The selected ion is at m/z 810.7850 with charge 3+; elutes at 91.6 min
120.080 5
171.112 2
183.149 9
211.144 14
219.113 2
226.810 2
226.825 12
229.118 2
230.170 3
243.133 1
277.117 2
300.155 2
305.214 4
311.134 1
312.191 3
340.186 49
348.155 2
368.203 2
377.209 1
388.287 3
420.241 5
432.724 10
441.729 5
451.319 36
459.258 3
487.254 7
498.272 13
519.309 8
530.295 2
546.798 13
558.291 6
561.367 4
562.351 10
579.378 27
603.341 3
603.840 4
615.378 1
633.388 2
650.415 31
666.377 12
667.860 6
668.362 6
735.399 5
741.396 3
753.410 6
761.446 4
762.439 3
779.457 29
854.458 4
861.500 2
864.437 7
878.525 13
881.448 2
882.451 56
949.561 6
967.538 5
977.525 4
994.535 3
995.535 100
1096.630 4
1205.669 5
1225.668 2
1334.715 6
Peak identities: 451.319 is y1 +K[+304.2071], 579.378 is y2 +Q, 650.415 is y3 +A, 779.457 is y4 +E, 878.525 is y5 +V, 949.561 is y6 +A, 1096.630 is y7 +F, 1225.668 is y8 +E, 420.241 is b1 +[+304.2071]-D, 519.309 is b2 +V, 666.377 is b3 +F, 753.410 is b4 +S, 882.451 is b5 +E, 995.535 is b6 +L, 1205.669 is b8 +PL, 1334.715 is b9 +E, 561.367 is y2-H2O, 562.351 is y2-NH3, 633.388 is y3-NH3, 761.446 is y4-H2O, 861.500 is y5-NH3, 735.399 is b4-H2O, 864.437 is b5-H2O, 977.525 is b6-H2O, 854.458 is a5, 967.538 is a6, 171.112 is internal AV, 183.149 is internal LP-CO, 211.144 is internal LP, 219.113 is internal FA, 229.118 is internal VE, 243.133 is internal EL, 277.117 is internal EF, 300.155 is internal AVE, 340.186 is internal ELP, 348.155 is internal EFA, 487.254 is internal PLEF, 558.291 is internal PLEFA, 120.080 is immonium F, 305.214 is cleaved tag
Possible identities:
- [+304.2071]-DVFSELPLEFAVEAQK[+304.2071] (99%)
Modified residues: a TMTpro tag on the N-terminus and a TMTpro tag on K16
Chemical formula: C100[13C]14H178N20[15N]4O33
Precursor mass error: -0.3 ppm
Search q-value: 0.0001
Neutral mass: 2429.333 Da
Order not shown by the fragments: P7-L8

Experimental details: The protease used was trypsin. The data come from Orbitrap Fusion Lumos.